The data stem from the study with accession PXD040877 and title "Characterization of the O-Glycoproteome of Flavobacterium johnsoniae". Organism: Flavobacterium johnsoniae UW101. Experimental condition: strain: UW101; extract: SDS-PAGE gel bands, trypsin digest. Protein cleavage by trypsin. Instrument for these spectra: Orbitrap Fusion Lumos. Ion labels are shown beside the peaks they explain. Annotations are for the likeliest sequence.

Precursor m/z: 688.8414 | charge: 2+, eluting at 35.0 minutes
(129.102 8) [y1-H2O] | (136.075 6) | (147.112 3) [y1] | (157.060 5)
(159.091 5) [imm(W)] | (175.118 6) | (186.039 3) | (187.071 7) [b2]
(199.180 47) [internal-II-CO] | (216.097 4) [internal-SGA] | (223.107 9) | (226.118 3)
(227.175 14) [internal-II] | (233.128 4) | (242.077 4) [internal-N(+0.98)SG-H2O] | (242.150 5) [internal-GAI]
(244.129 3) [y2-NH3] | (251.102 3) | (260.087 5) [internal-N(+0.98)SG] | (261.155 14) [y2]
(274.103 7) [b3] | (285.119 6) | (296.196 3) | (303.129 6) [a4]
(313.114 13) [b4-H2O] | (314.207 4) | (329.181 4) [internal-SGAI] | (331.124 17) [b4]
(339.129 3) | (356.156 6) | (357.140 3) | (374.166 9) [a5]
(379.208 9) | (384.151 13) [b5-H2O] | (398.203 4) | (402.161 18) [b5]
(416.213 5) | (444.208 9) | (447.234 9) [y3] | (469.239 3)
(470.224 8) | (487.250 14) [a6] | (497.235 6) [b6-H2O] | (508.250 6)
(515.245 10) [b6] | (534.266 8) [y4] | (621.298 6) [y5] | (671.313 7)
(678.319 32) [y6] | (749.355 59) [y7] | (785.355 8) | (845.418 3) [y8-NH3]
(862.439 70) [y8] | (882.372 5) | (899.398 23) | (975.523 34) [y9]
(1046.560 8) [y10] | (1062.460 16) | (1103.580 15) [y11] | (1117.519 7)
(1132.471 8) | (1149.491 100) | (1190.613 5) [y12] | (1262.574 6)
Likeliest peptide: AN(+0.98)SGAIIAGSSWNK
How sure: 0.98
Modified residues: deamidation on N2; Error: -3.6 ppm; Intensity explained: 62%; Backbone bonds with an ion: 12 of 13; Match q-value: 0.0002; Taxon: Flavobacterium johnsoniae; Neutral mass: 1375.668 Da; Order taken from the database: A1-N2